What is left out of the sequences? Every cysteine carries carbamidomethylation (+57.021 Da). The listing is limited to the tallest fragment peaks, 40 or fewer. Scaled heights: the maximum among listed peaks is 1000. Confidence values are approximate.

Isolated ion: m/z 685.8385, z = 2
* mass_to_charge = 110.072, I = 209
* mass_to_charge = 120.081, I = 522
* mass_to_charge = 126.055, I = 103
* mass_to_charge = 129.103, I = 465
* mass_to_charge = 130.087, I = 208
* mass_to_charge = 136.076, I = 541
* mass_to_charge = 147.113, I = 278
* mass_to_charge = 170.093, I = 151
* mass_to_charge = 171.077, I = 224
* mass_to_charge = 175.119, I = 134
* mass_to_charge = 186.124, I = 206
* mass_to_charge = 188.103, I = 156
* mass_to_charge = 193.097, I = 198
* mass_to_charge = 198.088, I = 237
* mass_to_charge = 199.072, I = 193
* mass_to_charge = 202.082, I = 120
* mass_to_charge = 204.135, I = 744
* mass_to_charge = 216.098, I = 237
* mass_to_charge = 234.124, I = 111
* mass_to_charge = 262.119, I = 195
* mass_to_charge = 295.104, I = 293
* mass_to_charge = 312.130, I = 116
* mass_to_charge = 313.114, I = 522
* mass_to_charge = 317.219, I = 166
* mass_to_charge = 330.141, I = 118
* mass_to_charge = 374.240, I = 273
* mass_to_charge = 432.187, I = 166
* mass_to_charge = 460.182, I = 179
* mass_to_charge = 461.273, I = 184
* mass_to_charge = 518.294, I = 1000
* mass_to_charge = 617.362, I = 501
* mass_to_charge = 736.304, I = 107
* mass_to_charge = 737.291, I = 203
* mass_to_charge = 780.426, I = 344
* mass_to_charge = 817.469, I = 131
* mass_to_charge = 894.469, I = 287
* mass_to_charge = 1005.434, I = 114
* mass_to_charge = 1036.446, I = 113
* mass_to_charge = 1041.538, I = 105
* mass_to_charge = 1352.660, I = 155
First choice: QSNFNYVGSGLGK
Confidence: 99%
Lower-ranked matches: none found
PTMs: none | Formula: C60H91N17O20 | Calculated mass: 1369.6626 Da | Mass error: -0.1 ppm | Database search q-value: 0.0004 | Protein's organism: Spodoptera frugiperda
Ion assignments: 120.081 (F immonium); 129.103 (y1-H2O); 130.087 (y1-NH3); 136.076 (Y immonium); 147.113 (y1); 186.124 (y2-H2O); 188.103 (a2); 198.088 (b2-H2O); 199.072 (b2-NH3); 202.082 (int(SN)); 204.135 (y2); 216.098 (b2); 234.124 (int(NF-CO)); 262.119 (int(NF)); 312.130 (b3-H2O); 313.114 (b3-NH3); 317.219 (y3); 330.141 (b3); 374.240 (y4); 460.182 (b4-NH3); 461.273 (y5); 518.294 (y6); 617.362 (y7); 736.304 (b6-H2O); 737.291 (b6-NH3); 780.426 (y8); 894.469 (y9); 1036.446 (b10-H2O); 1041.538 (y10)

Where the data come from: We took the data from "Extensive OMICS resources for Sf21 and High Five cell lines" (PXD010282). Species in the dataset: Spodoptera frugiperda and Trichoplusia ni. The protein sample was treated with trypsin for digestion. Note that fragments of known charge are reported as if singly charged.